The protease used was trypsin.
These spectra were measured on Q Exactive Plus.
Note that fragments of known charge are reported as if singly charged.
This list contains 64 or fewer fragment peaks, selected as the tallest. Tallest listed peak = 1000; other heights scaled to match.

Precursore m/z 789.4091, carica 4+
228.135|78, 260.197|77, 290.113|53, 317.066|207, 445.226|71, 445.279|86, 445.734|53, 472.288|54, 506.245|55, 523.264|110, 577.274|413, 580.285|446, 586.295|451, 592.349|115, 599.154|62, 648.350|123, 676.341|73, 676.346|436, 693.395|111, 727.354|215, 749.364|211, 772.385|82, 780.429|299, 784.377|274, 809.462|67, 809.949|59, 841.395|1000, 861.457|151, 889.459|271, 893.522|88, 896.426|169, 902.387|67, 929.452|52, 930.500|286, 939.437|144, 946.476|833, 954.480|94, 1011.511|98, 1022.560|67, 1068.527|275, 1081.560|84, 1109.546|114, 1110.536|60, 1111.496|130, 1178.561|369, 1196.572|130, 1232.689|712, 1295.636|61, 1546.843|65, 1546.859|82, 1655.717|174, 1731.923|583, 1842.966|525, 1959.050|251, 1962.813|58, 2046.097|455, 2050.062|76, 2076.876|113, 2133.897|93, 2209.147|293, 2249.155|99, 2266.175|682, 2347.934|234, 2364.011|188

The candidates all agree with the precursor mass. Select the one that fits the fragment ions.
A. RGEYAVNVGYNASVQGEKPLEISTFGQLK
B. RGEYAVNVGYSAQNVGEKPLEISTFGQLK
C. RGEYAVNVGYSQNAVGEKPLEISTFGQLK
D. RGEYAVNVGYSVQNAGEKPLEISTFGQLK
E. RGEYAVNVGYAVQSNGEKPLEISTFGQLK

Answer: D, RGEYAVNVGYSVQNAGEKPLEISTFGQLK. Ion matches (b and y): 19 for A, 21 for B, 21 for C, 25 for D and 19 for E.

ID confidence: firm
Peaks accounted for: internal VQ at 228.135, y2 at 260.197, b8++ at 445.226, y4 at 445.279, b4 at 506.245, b5 at 577.274, y5 at 592.349, a6 at 648.350, b6 at 676.341, y6 at 693.395, b7-H2O at 772.385, y7 at 780.429, y15++ at 809.462, a8 at 861.457, b8 at 889.459, y8 at 893.522, b9-NH3 at 929.452, y17++ at 930.500, b9 at 946.476, y9 at 1022.560, b10 at 1109.546, b11-H2O at 1178.561, b11 at 1196.572, y11 at 1232.689, b12 at 1295.636, y14 at 1546.843, y16 at 1731.923, y17-NH3 at 1842.966, y18 at 1959.050, y19 at 2046.097, y20 at 2209.147, y21-NH3 at 2249.155, y21 at 2266.175